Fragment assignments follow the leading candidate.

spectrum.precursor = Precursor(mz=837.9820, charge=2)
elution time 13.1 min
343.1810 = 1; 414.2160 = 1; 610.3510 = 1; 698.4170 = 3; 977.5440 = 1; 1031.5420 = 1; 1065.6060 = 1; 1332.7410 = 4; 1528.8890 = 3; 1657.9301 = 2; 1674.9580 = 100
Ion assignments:
610.3510  y6
698.4170  b6
977.5440  y10
1065.6060  b10
1332.7410  b13
1528.8890  b15
1674.9580  parent
First choice: KKDVQVPAAQPVAPVQ - 0.90
Modified residues: none
Formula: C75H127N21O22
Theoretical neutral mass: 1673.9465 Da
Intensity explained: 95%
Bond coverage: 4 of 15
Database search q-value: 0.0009
Species: Caenorhabditis elegans
Neutral mass: 1673.949 Da
Residues whose order the peaks leave open: K1-V6, P7-Q10, P11-A13, P14-V15

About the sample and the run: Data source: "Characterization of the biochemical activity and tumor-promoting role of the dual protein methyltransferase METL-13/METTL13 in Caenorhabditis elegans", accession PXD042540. Organism: Caenorhabditis elegans. The study tests whether the C. elegans METTL13 ortholog METL-13 methylates elongation factor EEF-1A at the N-terminal G2 and at K55, as the human enzyme does. EEF-1A was enriched from wild-type and metl-13(tm6870) mutant worm extracts, and its methylation was measured by LC-MS/MS. The proteins had been digested by Glu-C.